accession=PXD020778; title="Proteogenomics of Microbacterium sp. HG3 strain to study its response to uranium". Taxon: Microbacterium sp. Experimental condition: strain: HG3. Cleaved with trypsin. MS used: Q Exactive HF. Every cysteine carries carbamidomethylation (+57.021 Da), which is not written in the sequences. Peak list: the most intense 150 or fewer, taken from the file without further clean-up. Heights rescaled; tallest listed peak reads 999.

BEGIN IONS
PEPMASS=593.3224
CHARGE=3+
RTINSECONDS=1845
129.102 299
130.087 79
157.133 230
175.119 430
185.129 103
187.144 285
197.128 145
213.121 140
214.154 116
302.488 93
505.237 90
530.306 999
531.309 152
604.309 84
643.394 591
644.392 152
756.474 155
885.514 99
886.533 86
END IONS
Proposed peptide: QLEHEKQELLGAVQR (prob. 90%)
Theoretical neutral mass: 1776.9482 Da
Precursor error: -1.6 ppm
Backbone bonds with an ion: 5 of 14
Explained peaks: 175.119 y1 | 530.306 y5 | 643.394 y6 | 756.474 y7 | 885.514 y8 | 214.154 a2 | 531.309 y5 iso1 | 644.392 y6 iso1